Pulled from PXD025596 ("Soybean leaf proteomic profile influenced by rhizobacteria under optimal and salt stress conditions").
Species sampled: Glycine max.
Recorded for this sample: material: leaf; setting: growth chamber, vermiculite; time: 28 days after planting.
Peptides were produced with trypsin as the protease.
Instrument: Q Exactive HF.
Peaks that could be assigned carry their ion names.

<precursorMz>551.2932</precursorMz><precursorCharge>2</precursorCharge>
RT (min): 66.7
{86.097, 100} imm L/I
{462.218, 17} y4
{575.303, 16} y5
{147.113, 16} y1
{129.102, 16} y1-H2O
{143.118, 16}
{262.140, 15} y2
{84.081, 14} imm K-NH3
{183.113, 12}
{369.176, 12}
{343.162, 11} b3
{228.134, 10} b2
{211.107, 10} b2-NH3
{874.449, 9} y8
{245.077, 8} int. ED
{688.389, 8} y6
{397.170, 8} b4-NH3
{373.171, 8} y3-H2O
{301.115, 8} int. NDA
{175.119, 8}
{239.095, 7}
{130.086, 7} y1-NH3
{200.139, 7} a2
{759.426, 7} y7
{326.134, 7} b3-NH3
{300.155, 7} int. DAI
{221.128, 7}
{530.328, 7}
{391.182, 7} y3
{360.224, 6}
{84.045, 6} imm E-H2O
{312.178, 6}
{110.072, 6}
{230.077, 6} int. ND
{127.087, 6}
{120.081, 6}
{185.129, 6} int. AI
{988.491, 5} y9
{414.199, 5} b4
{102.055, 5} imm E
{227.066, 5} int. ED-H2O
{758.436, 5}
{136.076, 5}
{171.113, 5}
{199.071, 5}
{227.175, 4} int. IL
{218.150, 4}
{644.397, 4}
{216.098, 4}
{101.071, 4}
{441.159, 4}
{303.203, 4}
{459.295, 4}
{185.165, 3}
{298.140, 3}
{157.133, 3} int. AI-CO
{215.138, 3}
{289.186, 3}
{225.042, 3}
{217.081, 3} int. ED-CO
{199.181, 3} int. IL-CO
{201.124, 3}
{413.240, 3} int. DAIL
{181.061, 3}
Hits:
  LNDAILAEDK (confidence 0.99)
Modifications: none; Formula: C47H80N12O18; Theoretical neutral mass: 1100.5714 Da; Precursor error: +0.4 ppm; Bond coverage: 9 of 9; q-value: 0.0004; Neutral mass: 1100.572 Da; Residues whose order the peaks leave open: none